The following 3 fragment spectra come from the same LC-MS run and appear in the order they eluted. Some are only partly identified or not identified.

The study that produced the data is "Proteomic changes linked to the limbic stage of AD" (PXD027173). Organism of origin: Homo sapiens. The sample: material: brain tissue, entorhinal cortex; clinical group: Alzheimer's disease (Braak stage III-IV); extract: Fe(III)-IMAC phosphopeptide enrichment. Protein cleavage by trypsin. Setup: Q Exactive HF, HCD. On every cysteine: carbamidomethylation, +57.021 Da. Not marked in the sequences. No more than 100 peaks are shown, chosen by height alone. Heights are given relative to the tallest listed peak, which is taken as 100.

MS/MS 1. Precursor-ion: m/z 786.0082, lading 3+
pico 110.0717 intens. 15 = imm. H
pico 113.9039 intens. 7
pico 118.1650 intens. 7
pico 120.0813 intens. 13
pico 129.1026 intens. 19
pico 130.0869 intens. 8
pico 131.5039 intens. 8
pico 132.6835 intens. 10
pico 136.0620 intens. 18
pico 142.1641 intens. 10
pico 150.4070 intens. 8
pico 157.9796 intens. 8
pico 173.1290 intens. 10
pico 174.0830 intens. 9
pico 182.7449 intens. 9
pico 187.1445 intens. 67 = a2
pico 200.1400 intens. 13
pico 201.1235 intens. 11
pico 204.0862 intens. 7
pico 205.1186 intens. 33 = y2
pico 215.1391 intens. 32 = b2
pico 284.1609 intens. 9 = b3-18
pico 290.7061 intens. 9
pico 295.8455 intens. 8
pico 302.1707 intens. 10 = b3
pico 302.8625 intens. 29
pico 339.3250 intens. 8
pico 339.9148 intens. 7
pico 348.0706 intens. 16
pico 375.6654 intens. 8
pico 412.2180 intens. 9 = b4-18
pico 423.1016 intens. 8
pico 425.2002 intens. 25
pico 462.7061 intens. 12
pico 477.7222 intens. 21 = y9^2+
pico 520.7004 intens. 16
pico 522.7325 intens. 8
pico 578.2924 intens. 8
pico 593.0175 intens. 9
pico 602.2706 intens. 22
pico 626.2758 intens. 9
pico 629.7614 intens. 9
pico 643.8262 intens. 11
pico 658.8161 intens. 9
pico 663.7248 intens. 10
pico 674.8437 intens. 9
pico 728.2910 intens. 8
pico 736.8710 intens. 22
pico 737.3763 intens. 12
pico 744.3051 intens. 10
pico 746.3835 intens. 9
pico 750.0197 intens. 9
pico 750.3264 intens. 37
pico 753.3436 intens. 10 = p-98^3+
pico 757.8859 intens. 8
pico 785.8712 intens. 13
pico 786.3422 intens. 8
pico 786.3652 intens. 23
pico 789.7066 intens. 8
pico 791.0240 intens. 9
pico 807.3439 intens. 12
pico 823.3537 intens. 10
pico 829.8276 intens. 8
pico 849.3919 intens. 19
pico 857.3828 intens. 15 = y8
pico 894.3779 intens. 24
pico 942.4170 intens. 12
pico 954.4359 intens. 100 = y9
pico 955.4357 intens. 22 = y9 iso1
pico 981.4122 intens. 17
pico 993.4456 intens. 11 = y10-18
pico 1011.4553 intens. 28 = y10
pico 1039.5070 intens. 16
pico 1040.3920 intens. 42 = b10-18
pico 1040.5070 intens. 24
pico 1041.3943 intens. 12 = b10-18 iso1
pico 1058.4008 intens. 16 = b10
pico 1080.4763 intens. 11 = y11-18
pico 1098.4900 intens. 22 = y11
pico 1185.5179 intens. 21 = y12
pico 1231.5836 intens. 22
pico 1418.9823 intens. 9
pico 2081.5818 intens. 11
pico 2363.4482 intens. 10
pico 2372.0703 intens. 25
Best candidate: TLSQSS(+79.97)ESGTLSSGPPGHTMEVS
Posterior probability: 35%
Alternative assignments: TLSQSSES(+79.97)GTLSSGPPGHTMEVS, 25%; TLSQS(+79.97)SESGTLSSGPPGHTMEVS, 25%

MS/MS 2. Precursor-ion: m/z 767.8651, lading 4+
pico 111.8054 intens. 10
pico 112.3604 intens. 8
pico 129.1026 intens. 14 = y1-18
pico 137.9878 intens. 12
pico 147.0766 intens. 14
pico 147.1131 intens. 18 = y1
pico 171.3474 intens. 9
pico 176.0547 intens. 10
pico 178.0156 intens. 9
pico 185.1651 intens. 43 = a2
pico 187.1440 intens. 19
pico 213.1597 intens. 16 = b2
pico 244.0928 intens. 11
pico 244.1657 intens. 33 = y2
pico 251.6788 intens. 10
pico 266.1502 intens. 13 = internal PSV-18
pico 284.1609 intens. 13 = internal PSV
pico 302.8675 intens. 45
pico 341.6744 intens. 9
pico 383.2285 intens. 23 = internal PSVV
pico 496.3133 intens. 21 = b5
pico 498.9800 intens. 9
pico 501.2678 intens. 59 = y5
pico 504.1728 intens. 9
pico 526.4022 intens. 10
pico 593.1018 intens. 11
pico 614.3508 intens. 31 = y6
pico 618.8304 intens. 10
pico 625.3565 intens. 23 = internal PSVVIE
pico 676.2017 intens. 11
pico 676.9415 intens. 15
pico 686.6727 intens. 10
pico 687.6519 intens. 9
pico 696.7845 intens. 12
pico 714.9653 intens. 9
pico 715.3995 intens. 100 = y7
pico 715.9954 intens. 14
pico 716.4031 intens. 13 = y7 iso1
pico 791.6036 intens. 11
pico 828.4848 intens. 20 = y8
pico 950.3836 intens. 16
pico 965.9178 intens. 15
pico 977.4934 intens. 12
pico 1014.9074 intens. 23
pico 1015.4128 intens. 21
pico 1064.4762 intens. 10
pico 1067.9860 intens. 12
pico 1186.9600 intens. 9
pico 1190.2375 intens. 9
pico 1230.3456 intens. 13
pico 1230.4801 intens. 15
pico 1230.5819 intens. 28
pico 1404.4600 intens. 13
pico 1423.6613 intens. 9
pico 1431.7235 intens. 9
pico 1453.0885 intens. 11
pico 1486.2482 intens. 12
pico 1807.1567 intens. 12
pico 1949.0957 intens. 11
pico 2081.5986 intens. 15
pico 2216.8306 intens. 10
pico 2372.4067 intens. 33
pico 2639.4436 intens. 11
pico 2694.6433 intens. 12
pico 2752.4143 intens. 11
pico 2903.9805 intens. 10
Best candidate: VIPSVVIEPAS(+79.97)N(+0.98)HEEEGENEITIGAEPK
Posterior probability: 45%
Alternative assignments: VIPSVVIEPAS(+79.97)NHEEEGEN(+0.98)EITIGAEPK, 40%; VIPSVVIEPAS(+79.97)NHEEEGENEITIGAEPK via the M+1 peak, 5%

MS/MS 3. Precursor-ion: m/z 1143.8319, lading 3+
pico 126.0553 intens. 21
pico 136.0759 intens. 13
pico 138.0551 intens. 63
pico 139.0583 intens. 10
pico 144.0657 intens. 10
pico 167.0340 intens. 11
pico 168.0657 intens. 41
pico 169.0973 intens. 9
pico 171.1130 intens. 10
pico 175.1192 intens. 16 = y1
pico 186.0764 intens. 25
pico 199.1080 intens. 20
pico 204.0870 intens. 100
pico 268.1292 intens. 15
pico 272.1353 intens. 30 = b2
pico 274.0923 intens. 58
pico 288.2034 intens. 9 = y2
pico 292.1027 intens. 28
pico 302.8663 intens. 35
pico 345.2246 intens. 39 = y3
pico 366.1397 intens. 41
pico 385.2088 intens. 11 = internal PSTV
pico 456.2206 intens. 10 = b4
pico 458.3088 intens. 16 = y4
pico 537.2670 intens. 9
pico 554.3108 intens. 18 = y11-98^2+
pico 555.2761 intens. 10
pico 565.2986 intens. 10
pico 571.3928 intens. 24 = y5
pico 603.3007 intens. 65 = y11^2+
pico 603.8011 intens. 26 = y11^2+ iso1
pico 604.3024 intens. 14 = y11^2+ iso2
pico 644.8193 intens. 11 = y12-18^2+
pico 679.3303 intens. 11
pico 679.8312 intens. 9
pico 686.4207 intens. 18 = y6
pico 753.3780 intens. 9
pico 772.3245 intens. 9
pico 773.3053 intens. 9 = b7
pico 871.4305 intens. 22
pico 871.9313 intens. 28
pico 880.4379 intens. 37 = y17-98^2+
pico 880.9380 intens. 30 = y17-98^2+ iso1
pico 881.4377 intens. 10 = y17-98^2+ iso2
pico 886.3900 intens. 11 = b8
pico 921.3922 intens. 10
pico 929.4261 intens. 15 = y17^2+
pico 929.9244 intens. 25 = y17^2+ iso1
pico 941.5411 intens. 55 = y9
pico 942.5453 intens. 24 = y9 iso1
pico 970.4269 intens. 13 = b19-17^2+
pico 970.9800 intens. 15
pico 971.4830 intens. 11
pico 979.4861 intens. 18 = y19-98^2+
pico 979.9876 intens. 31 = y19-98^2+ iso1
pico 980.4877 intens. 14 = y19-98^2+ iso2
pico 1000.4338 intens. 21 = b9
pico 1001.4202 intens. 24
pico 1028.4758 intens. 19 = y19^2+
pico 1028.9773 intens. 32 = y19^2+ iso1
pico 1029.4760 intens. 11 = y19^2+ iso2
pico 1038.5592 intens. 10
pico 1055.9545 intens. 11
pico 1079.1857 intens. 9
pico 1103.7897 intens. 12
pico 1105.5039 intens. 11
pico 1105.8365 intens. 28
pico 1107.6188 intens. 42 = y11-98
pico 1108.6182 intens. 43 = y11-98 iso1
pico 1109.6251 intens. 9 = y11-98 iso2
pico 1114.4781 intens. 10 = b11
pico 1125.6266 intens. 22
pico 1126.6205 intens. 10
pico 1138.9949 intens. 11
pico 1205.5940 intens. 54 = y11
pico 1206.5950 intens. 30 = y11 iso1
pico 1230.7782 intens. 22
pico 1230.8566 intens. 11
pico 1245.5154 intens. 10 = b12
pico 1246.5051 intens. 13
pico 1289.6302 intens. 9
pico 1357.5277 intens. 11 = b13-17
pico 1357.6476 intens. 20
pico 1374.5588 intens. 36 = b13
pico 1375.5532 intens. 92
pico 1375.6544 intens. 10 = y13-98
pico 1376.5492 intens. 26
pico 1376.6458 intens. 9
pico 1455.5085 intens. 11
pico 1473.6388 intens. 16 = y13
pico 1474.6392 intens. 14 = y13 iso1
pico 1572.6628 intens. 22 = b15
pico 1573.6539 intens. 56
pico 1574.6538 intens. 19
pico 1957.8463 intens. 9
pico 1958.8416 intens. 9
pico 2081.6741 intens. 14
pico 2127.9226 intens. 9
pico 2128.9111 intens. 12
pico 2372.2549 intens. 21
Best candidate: RDPSSN(+0.98)DINGGMEPTPSTVS(+79.97)TPS(+79.97)PSADLLGLR
Posterior probability: 70%
Alternative assignments: RDPSSNDIN(+0.98)GGMEPTPSTVS(+79.97)TPS(+79.97)PSADLLGLR, 20%